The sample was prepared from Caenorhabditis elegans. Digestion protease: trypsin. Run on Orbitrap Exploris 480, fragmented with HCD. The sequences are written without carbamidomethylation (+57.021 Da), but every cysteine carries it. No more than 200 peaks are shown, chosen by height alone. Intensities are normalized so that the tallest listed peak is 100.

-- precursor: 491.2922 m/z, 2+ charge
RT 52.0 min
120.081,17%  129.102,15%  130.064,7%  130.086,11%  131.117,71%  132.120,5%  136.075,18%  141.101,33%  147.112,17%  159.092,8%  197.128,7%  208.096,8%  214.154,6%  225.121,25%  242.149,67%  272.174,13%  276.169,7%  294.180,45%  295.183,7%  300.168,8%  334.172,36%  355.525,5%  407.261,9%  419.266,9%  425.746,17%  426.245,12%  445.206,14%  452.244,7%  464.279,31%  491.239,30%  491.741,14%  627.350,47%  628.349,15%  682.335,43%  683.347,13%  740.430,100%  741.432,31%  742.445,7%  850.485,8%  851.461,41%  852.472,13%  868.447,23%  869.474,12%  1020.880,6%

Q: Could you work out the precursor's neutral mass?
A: Computed: 980.570 Da. Method: (m/z − 1.00728) × 2.

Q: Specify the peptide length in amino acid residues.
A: The peptide has 8 residues.

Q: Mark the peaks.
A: {"147.112": "y1", "294.180": "y2", "407.261": "y3", "464.279": "y4", "627.350": "y5", "740.430": "y6", "242.149": "b2", "129.102": "y1-H2O", "130.086": "y1-NH3", "276.169": "y2-H2O", "851.461": "y7-NH3", "225.121": "b2-NH3", "214.154": "a2", "334.172": "internal-LYG", "120.081": "F immonium", "136.075": "Y immonium", "295.183": "y2 13C", "628.349": "y5 13C", "741.432": "y6 13C", "852.472": "y7-NH3 13C"}

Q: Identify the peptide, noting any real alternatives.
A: LQLYGLFK
Match probability: 99%

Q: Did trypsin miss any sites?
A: Missed sites: 0.

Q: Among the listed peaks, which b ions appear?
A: b2.

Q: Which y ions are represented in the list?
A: y1, y2, y3, y4, y5 and y6.